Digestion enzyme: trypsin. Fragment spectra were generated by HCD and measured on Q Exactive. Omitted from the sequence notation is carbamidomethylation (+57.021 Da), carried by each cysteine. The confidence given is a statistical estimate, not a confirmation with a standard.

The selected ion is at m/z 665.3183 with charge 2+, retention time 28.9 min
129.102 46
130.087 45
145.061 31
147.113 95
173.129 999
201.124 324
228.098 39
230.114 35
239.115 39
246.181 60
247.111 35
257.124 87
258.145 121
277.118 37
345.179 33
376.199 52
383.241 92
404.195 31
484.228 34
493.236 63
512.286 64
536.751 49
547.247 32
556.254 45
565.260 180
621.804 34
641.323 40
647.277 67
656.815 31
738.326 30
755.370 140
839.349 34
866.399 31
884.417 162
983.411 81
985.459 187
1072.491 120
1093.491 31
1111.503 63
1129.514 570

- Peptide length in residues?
  A total of 12 residues.

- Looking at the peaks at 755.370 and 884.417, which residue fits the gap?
  Peak-to-peak difference 129.047; matches glutamate (E), residue mass 129.043.

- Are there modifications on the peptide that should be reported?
  No, none.

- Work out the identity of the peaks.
  - y1-H2O, 129.102
- y1-NH3, 130.087
- int GS, 145.061
- y1, 147.113
- a2, 173.129
- b2, 201.124
- y2, 246.181
- b3, 258.145
- b4, 345.179
- y3, 383.241
- y8-H2O++, 484.228
- y8++, 493.236
- y4, 512.286
- y9++, 536.751
- y10-H2O++, 556.254
- y10++, 565.260
- y11++, 621.804
- y5, 641.323
- y6, 755.370
- y7-H2O, 866.399
- y7, 884.417
- y8, 985.459
- y9, 1072.491
- y10-H2O, 1111.503
- y10, 1129.514

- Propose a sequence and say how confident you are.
  SLGSTENEEHVK
Estimated confidence: 0.99
Runners-up: none

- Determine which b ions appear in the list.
  b2, b3 and b4.

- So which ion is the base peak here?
  The annotation at m/z 173.129 is a2, which stands for the first 2 residues (SL), charge 1+, minus CO.

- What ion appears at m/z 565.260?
  m/z 565.260, ion y10++, the last 10 residues (GSTENEEHVK), charge 2+.

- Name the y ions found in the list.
  y1, y2, y3, y4, y5, y6, y7, y8, y9, y10 and y11.